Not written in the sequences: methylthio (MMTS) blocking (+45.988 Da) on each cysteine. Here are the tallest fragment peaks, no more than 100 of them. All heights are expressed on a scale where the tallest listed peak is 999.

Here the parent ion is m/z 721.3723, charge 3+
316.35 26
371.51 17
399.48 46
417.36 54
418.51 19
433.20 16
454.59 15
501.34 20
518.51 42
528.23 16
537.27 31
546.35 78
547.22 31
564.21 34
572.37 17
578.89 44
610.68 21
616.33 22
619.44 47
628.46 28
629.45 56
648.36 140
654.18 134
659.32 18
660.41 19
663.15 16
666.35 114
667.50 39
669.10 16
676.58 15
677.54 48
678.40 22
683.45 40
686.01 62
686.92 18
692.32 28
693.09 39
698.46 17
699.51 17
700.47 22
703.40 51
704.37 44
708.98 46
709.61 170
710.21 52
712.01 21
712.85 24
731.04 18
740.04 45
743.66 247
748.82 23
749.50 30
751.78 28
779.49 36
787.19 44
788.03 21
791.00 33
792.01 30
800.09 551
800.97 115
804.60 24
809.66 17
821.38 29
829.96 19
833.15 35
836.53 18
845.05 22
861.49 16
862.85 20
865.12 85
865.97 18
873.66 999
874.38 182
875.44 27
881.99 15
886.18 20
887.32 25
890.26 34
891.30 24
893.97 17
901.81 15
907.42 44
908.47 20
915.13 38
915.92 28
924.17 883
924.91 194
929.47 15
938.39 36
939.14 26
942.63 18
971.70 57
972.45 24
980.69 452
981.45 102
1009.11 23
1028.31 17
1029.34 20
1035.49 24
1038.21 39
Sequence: none found

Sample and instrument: Sample from Bemisia tabaci. Experimental condition: material: whole adult insects; medium: cotton seedlings. Peptides were produced with trypsin as the protease. The data come from LTQ Orbitrap Velos. MS2 resolution: low (0.5 m/z tolerance).